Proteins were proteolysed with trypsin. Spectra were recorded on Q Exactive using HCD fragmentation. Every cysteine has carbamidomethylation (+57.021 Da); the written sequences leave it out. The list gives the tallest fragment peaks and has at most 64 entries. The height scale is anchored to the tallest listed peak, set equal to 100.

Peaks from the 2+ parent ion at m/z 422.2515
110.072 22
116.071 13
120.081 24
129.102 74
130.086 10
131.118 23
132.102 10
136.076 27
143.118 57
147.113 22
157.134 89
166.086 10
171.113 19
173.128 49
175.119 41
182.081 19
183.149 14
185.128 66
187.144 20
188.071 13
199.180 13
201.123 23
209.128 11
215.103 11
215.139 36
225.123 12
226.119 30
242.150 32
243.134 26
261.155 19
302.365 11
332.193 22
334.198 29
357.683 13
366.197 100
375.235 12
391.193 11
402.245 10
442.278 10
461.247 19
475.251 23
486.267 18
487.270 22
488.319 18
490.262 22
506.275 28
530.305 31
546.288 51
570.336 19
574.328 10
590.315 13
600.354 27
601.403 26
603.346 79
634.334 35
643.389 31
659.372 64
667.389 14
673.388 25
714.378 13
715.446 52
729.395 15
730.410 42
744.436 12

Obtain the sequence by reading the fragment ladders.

A precursor at m/z 422.2515 with charge 2+ means a neutral mass of 842.488 Da.

The y-ion series, read from the C-terminus, with a start of 19.018 (water plus a proton):
y1 147.113: +128.095 = K
y2 261.155: +114.042 = N
y3 332.193: +71.038 = A
y4 475.251: +143.058 = E(+14.02)
y5 546.288: +71.037 = A
y6 659.372: +113.084 = L/I
y7 730.410: +71.038 = A
Gap from the last y ion to MH+: 113.09 = L/I

Result: LALAE[Methyl]ANK, 842.486 Da (calculated). Telling L from I takes more than these masses.

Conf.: 90%
Fragment matches: y1-H2O = 129.10, y1-NH3 = 130.09, y1 = 147.11, a2 = 157.13, b2 = 185.13, y2 = 261.16, y3 = 332.19, y4 = 475.25, y5 = 546.29, y6 = 659.37, y7 = 730.41